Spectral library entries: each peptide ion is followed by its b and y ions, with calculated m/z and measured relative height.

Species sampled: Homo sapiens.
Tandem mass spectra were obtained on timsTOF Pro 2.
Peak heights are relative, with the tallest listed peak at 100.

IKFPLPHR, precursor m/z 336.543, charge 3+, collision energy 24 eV
```text
409.231	100 = y3
310.187	63 = y5++
389.255	63 = b3
522.315	41 = y4
619.367	29 = y5
766.436	14 = y6
```

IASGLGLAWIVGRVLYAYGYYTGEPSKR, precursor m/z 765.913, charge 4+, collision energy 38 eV
```text
673.363	100 = y6
390.246	91 = y3
499.287	90 = b6
1225.137	90 = y21++
1189.618	74 = y20++
1096.579	45 = y19++
1100.537	41 = y9
774.410	36 = y7
1320.622	22 = y11
329.182	19 = b4
683.409	19 = b8
1157.559	19 = y10
487.299	17 = y4
937.474	17 = y8
1062.586	17 = b20++
```

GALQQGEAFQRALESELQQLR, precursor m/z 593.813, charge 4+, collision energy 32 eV
```text
657.404	100 = y5
544.320	75 = y4
288.203	68 = y2
1002.521	46 = y8
416.262	19 = y3
786.447	17 = y6
873.479	17 = y7
```